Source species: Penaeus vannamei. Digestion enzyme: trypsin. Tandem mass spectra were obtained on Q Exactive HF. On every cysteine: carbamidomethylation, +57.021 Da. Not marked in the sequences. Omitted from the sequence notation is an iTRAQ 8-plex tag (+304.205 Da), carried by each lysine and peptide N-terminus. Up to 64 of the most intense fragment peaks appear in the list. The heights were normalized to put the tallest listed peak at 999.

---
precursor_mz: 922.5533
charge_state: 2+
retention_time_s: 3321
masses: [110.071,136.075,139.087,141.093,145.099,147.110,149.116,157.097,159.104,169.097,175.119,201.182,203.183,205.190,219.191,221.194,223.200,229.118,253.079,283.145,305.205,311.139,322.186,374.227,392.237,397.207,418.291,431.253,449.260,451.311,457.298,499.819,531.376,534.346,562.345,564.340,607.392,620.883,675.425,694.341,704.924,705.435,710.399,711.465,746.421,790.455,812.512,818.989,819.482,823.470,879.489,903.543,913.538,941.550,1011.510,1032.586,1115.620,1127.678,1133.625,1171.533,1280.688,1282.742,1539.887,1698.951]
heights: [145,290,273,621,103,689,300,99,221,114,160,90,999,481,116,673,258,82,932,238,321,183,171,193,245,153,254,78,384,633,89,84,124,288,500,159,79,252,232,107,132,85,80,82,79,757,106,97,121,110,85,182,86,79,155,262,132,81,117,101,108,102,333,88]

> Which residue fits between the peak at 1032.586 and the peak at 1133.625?
A gap of 101.039 fits threonine (T), residue mass 101.048.

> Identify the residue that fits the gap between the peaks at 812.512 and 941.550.
The residue matching the gap of 129.038 is glutamate (E), residue mass 129.043.

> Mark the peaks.
b1 (392.237); b2-H2O (431.253); b2 (449.260); y1 (451.311); a3 (534.346); b3 (562.345); b4 (675.425); y3 (711.465); b5 (790.455); y4 (812.512); b6 (903.543); parent-H2O++ (913.538); y5 (941.550); b7 (1032.586); b8-H2O (1115.620); b8 (1133.625); b9 (1280.688); y8 (1282.742)

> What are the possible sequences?
SGILDLETFLK [confident]